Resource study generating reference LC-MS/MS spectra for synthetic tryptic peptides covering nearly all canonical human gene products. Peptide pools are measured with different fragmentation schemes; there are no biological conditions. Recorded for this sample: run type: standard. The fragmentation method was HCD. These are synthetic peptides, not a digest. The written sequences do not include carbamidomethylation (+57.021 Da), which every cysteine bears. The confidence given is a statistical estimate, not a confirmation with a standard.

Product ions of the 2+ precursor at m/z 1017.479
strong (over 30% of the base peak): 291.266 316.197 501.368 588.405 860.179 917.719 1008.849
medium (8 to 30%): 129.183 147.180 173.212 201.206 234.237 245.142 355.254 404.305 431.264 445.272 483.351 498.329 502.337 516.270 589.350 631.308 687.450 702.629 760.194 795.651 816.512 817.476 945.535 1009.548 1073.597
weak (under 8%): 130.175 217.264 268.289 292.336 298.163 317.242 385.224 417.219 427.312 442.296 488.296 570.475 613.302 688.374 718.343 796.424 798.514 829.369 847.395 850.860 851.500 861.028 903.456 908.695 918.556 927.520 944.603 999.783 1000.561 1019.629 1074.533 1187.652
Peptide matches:
1) SLDEADSENKEEVSPLGSK [uncertain]
Measured neutral mass: 2032.943 Da
What each peak is: 1073.60 y10